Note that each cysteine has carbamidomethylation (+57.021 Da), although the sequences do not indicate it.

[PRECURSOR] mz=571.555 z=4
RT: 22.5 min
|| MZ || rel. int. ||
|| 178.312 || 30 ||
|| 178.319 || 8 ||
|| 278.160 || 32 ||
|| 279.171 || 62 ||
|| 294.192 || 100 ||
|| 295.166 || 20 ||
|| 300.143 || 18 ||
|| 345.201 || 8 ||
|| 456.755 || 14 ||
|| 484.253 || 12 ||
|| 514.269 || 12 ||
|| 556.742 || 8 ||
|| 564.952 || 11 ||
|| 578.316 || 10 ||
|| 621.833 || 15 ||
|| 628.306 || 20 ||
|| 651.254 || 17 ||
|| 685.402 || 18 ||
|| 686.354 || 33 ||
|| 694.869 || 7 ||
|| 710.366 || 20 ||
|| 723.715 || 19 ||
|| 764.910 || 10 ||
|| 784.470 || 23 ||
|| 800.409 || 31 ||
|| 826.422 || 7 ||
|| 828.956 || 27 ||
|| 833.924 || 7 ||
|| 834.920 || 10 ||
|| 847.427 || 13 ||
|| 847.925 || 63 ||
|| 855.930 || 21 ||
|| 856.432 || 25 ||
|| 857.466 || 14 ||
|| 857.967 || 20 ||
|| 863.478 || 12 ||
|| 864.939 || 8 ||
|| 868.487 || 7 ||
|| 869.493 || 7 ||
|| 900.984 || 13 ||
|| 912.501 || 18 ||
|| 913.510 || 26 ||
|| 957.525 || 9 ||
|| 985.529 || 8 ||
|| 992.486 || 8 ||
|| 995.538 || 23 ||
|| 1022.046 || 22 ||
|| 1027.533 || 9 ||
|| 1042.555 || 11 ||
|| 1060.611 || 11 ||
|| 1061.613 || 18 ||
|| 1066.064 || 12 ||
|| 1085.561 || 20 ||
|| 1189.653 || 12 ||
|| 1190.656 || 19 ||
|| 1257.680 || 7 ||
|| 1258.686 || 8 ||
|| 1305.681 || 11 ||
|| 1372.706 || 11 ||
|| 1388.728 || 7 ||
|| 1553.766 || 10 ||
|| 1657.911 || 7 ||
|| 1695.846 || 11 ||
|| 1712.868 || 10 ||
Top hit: HSEISGKRDKSEEVQKIAEL
Chance of being right: 0.99
Molecular formula: C96H163N29O35; Calculated monoisotopic mass: 2282.1866 Da; Backbone bonds with an ion: 15 of 19; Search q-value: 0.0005; Protein: Desmoplakin (DSP, P15924); Protein positions: 934-953; Residues whose order the peaks leave open: H1-S2, K16-E19
Marked peaks: 456.755 [c8++] | 484.253 [c4] | 514.269 [c9++] | 578.316 [c10++] | 621.833 [c11++] | 628.306 [c6] | 685.402 [z6] | 686.354 [c12++] | 694.869 [y12++] | 723.715 [c19+++] | 764.910 [z13++] | 784.470 [z7] | 800.409 [c14++] | 828.956 [z14++] | 855.930 [b15++] | 856.432 [b15++ isotope] | 857.466 [z15++] | 857.967 [z15++ isotope] | 900.984 [z16++] | 912.501 [c8] | 913.510 [z8] | 957.525 [z17++] | 992.486 [b9-H2O] | 1022.046 [z18++] | 1027.533 [c9] | 1042.555 [z9] | 1257.680 [z11] | 1258.686 [z11+H] | 1372.706 [z12] | 1388.728 [y12] | 1657.911 [z14+H]

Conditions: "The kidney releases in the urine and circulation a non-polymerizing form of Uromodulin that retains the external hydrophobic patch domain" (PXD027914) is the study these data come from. The biological source of the sample is Homo sapiens. The protease here was chymotrypsin. Fragmentation type: EThcD.